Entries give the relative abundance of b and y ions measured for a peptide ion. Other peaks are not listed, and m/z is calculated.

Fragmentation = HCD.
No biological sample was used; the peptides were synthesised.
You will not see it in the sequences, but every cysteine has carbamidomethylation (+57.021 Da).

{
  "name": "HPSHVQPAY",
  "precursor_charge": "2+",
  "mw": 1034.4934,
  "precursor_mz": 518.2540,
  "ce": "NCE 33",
  "ions": [[182.081,10,"y1"],[230.109,3,"b4++"],[235.119,13,"b2"],[253.118,17,"y2"],[279.643,5,"b5++"],[322.151,7,"b3"],[343.672,100,"b6++"],[350.171,67,"y3"],[392.198,26,"b7++"],[427.717,13,"b8++"],[459.210,16,"b4"],[478.230,2,"y4"],[558.278,23,"b5"],[686.337,60,"b6"],[854.427,1,"b8"],[898.442,6,"y8"]]
}

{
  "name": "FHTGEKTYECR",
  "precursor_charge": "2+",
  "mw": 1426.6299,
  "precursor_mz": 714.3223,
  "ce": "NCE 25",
  "ions": [[285.135,100,"b2"],[335.150,50,"y2"],[386.182,25,"b3"],[572.246,50,"b5"],[640.788,50,"y10++"],[1042.462,50,"y8"],[1143.510,100,"y9"]]
}

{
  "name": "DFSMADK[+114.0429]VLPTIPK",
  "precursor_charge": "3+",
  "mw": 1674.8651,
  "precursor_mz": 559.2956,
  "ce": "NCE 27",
  "ions": [[147.113,3,"y1"],[244.166,40,"y2"],[263.103,17,"b2"],[278.179,21,"y5++"],[334.721,4,"y6++"],[350.135,7,"b3"],[357.250,4,"y3"],[455.192,2,"b7++"],[458.297,3,"y4"],[481.175,2,"b4"],[505.324,4,"y8++"],[552.212,2,"b5"],[555.350,100,"y5"],[562.837,5,"y9++"],[598.356,10,"y10++"],[663.876,6,"y11++"],[667.239,3,"b6"],[668.434,27,"y6"],[707.392,26,"y12++"],[767.503,12,"y7"],[780.926,2,"y13++"],[909.377,9,"b7"],[1008.445,20,"b8"],[1121.530,2,"b9"],[1195.704,1,"y10"]]
}

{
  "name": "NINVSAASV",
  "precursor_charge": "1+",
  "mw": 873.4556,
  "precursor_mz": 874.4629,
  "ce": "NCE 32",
  "ions": [[205.118,5,"y2"],[228.134,100,"b2"],[276.155,3,"y3"],[342.177,100,"b3"],[434.225,3,"y5"],[441.246,40,"b4"],[528.278,9,"b5"],[599.315,11,"b6"],[670.352,13,"b7"]]
}

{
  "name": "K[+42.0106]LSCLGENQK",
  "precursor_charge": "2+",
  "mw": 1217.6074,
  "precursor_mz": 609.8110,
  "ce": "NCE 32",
  "ions": [[147.113,27,"y1"],[284.197,34,"b2"],[371.229,22,"b3"],[389.214,9,"y3"],[575.278,43,"y5"],[688.362,15,"y6"],[848.393,25,"y7"],[935.425,100,"y8"],[1048.509,20,"y9"]]
}

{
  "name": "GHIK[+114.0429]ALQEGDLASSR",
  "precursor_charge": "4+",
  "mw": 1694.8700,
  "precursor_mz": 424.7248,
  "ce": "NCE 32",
  "ions": [[175.095,2,"y3++"],[175.119,19,"y1"],[195.088,24,"b2"],[210.614,2,"y4++"],[262.151,15,"y2"],[308.172,12,"b3"],[311.177,1,"b5++"],[349.183,100,"y3"],[350.189,13,"b9+++"],[367.719,6,"b6++"],[420.220,49,"y4"],[431.748,4,"b7++"],[496.270,4,"b8++"],[533.304,6,"y5"],[550.310,6,"b4"],[573.791,3,"y11++"],[582.294,6,"b10++"],[621.347,9,"b5"],[648.331,2,"y6"],[705.353,2,"y7"],[734.431,10,"b6"],[862.489,6,"b7"],[991.532,1,"b8"],[1163.580,4,"b10"]]
}